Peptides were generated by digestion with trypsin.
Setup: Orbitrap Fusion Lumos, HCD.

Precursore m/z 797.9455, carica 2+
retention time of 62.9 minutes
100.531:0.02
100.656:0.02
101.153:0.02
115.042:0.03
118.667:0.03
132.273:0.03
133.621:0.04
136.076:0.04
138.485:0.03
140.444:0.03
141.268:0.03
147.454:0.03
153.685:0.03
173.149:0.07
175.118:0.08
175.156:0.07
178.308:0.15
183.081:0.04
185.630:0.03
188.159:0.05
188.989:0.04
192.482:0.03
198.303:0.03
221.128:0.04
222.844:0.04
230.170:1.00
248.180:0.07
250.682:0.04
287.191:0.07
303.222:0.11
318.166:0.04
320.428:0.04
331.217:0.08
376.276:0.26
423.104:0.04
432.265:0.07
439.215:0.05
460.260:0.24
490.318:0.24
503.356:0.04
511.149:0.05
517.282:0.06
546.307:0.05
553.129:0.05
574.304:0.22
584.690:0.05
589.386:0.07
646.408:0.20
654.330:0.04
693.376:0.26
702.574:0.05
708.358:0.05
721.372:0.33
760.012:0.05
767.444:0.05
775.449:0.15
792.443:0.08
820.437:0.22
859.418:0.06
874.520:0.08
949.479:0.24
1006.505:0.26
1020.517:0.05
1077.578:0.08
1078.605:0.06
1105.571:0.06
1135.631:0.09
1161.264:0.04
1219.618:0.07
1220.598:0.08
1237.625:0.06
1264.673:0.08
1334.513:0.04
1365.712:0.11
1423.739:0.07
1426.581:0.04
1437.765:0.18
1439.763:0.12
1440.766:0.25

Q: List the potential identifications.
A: (tmt)-TEGGFVEGVNK(tmt) [almost certain]

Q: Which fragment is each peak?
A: 230.170 whole tag, 303.222 a1, 331.217 b1, 376.276 y1, 432.265 a2, 460.260 b2, 490.318 y2, 517.282 b3, 546.307 a4, 574.304 b4, 589.386 y3, 646.408 y4, 693.376 a5, 721.372 b5, 775.449 y5, 792.443 a6, 820.437 b6, 874.520 y6, 949.479 b7, 1006.505 b8, 1077.578 a9, 1078.605 y8, 1105.571 b9, 1135.631 y9, 1219.618 b10, 1264.673 y10

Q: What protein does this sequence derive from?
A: Bile salt-activated lipase (Cel, Q64285), residues 28 to 38.

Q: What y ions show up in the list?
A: y1, y2, y3, y4, y5, y6, y8, y9 and y10.